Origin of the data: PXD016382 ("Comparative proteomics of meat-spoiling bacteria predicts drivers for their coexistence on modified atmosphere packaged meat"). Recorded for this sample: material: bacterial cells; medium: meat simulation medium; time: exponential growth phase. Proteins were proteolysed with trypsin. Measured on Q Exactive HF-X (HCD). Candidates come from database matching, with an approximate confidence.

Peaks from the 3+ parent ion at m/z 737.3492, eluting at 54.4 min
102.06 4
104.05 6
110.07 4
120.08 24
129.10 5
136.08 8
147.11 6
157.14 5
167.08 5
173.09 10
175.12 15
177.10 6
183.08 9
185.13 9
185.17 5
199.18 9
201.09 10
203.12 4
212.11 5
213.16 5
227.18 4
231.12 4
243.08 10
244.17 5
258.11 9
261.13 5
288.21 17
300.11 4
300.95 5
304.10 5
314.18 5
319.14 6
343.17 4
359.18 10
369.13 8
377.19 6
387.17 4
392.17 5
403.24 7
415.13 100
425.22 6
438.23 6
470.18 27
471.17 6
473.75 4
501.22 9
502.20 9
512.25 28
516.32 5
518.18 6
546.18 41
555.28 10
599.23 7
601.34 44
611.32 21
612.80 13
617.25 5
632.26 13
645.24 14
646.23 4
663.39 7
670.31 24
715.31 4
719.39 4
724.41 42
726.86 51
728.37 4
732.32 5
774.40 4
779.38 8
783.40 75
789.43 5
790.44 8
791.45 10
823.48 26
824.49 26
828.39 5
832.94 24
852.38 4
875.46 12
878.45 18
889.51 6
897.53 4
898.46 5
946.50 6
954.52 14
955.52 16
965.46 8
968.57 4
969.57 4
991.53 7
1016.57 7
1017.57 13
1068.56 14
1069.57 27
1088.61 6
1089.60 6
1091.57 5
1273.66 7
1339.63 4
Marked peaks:
| m/z | ion |
|---|---|
| 175.12 | y1 +R |
| 288.21 | y2 +I |
| 601.34 | y5 +PSE |
| 875.46 | y7 +HH |
| 438.23 | y7^2+ |
| 946.50 | y8 +A |
| 473.75 | y8^2+ |
| 555.28 | y9^2+ +Y |
| 612.80 | y10^2+ +D |
| 1339.63 | y11 +D |
| 670.31 | y11^2+ |
| 726.86 | y12^2+ +I |
| 783.40 | y13^2+ +I |
| 832.94 | y14^2+ +V |
| 898.46 | y15^2+ +M |
| 243.08 | b2 +[Gln->pyro-Glu]-QM |
| 300.11 | b3 +G |
| 415.13 | b4 +D |
| 546.18 | b5 +M |
| 645.24 | b6 +V |
| 774.40 | y13-H2O^2+ |
| 518.18 | a5 |
| 185.17 | VI-CO internal |
| 199.18 | II-CO internal |
| 203.12 | MV-CO internal |
| 213.16 | VI internal |
| 227.18 | II internal |
| 231.12 | MV internal |
| 304.10 | MGD internal |
| 102.06 | imm E |
| 104.05 | imm M |
| 110.07 | imm H |
| 136.08 | imm Y |
Leading candidate: [Gln->pyro-Glu]-QMGDMVIIDDYAHHPSEIR (0.99)
Theoretical neutral mass: 2208.9932 Da; Mass error: +14.7 ppm; Explained intensity: 46%; Protein match: UDP-N-acetylmuramate--L-alanine ligase (murC, A0AAW8RB66); Protein's organism: Carnobacterium divergens; Neutral mass: 2209.026 Da
Likely co-fragmented peptide: EAGFNMVLVSSYR (2+), giving b2 201.09, b3 258.11, y3 425.22, y4 512.25, y5 611.32, y6 724.41, y7 823.48, y8 954.52, y9 1068.56